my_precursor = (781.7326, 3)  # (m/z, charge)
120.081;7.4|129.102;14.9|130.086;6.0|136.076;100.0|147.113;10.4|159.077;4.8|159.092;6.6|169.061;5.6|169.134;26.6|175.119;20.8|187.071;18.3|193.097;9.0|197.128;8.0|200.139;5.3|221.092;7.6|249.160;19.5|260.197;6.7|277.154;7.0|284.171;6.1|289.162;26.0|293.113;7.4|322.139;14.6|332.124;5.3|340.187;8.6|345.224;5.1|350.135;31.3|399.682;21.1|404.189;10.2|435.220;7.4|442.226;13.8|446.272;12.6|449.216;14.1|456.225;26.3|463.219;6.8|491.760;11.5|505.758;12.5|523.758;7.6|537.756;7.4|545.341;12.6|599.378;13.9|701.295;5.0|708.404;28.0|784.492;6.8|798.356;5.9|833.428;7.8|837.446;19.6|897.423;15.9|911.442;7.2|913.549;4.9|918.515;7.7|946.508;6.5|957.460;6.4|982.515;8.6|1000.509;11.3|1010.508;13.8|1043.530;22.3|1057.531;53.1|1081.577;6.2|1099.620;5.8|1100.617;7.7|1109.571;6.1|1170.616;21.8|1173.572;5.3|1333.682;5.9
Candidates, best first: {"VPPRM[Oxidation]DANLYLGYEYVTAVR": "99%"}
Modifications: oxidation on M5
Elemental formula: C106H163N27O31S
Theoretical neutral mass: 2342.1729 Da
Mass error: +1.3 ppm
Explained intensity: 63%
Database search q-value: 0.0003
Precursor neutral mass: 2342.176 Da
Residues whose order the peaks leave open: V1-P2, P3-N8, A18-V19
Assigned peaks: 175.119 y1, 345.224 y3, 446.272 y4, 545.341 y5, 708.404 y6, 837.446 y7, 1000.509 y8, 1057.531 y9, 1170.616 y10, 1333.682 y11, 197.128 b2, 897.423 b8, 449.216 b8++, 1010.508 b9, 505.758 b9++, 1173.572 b10, 833.428 b8-CH4SO, 946.508 b9-CH4SO, 1109.571 b10-CH4SO, 169.134 a2, 982.515 a9, 159.077 DA-CO internal, 187.071 DA internal, 193.097 GY-CO internal, 221.092 GY internal, 249.160 LY-CO internal, 277.154 LY internal, 293.113 YE internal, 332.124 GYE-H2O internal, 350.135 GYE internal, 435.220 YVTA internal, 463.219 LGYE internal, 136.076 Imm-Y

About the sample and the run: Cleavage enzyme: trypsin. Measured on Q Exactive.